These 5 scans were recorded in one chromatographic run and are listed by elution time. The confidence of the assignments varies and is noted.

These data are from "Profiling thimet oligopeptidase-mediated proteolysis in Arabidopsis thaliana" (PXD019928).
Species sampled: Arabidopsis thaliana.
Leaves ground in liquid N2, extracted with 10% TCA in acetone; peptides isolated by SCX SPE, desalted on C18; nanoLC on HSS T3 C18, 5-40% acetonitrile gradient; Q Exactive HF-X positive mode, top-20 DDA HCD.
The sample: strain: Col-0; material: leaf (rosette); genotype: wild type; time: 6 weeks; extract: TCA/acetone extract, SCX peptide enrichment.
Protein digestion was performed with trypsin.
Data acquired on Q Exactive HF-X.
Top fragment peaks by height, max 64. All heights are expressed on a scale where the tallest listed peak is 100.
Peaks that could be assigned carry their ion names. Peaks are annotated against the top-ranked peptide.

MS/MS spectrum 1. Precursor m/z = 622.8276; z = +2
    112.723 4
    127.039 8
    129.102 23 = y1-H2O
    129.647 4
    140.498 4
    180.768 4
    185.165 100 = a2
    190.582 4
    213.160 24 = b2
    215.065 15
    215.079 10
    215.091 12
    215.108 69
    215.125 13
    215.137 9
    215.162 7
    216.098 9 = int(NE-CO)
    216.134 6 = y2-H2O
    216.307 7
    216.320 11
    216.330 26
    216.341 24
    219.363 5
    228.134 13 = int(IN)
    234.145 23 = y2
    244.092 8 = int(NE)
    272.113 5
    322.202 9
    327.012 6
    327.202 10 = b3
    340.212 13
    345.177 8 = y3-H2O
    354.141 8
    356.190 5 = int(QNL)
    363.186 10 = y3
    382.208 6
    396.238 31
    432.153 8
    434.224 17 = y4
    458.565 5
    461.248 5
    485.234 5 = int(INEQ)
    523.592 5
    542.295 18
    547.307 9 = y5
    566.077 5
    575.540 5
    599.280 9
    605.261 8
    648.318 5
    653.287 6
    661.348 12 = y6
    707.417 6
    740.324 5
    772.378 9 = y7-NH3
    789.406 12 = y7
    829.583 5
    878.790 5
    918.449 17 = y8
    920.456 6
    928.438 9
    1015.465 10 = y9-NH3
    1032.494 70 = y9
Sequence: VINEQNLAESK (toss-up, 50%); or VINEQNIAESK (toss-up, 50%)
Leucine and isoleucine cannot be told apart here.

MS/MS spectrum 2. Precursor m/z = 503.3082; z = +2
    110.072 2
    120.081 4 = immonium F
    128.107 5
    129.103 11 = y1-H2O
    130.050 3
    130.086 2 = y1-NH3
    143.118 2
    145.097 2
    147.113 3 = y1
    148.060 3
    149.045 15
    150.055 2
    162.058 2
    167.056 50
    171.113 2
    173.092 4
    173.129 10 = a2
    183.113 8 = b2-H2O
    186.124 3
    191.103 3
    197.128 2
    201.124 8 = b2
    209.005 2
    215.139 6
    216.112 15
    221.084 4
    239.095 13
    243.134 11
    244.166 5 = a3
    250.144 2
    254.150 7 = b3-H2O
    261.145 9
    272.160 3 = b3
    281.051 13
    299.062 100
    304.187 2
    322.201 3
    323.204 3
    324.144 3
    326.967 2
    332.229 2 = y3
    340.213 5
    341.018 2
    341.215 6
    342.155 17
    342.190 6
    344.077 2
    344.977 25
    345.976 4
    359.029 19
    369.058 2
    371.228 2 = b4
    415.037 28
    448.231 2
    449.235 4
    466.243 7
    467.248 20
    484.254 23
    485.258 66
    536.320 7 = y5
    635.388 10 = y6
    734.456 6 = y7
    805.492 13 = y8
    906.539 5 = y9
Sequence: VTAVVGFGKK (near certain, 99%)
Chemical formula: C47H80N12O12
Intensity explained: 17%
Cleavages seen: 7 of 9
Source protein: Small ribosomal subunit protein eS30z/eS30y/eS30x (RPS30A, P49689)

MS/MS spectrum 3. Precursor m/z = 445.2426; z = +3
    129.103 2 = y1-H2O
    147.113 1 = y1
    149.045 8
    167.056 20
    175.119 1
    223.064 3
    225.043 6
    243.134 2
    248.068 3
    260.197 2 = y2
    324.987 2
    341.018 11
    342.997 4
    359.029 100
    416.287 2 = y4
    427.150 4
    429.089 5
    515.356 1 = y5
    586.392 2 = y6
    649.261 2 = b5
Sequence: DM[+15.9949]RQ[+0.9840]TVAVGVIK (very likely, 85%)
Chemical formula: C56H100N16O19S
Intensity explained: 7%
Cleavages seen: 6 of 11

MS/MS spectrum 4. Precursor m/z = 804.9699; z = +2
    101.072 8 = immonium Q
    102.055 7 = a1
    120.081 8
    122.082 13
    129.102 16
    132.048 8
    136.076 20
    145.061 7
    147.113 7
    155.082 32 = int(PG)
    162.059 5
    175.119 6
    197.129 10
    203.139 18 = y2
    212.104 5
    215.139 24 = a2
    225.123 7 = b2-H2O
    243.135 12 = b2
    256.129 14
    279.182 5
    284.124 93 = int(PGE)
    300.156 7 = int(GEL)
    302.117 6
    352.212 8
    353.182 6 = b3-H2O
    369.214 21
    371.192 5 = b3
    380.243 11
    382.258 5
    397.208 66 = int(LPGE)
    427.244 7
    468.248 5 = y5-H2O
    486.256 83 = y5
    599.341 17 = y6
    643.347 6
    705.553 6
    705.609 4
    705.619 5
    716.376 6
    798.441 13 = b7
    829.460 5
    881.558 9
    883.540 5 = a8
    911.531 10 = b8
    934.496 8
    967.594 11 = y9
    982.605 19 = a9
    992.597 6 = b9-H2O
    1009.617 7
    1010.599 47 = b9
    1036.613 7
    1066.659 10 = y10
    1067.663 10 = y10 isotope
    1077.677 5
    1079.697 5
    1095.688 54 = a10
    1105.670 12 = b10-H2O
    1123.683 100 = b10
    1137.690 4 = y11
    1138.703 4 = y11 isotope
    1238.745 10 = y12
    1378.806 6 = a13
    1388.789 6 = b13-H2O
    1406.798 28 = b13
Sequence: EIQTAVRLVLPGELA (near certain, 99%)
Chemical formula: C72H125N19O22
Intensity explained: 75%
Cleavages seen: 10 of 14

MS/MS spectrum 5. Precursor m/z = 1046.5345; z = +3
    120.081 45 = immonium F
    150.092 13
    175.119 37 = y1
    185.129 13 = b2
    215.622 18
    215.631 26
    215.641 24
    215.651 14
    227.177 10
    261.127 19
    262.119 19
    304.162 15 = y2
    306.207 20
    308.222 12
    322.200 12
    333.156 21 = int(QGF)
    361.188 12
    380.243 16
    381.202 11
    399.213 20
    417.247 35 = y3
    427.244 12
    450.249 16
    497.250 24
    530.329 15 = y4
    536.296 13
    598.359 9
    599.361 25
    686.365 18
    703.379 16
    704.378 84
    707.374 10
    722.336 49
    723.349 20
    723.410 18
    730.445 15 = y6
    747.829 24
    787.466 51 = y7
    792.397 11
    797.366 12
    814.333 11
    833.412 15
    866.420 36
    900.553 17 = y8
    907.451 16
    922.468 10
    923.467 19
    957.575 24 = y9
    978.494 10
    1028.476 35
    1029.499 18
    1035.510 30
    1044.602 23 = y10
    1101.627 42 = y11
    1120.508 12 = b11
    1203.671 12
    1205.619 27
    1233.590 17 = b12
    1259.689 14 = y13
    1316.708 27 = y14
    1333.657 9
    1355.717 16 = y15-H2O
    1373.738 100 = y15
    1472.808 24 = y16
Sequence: LADNCTGLQGFLVFN[+0.9840]AVGGGTGSGLGSLLLER (very likely, 85%)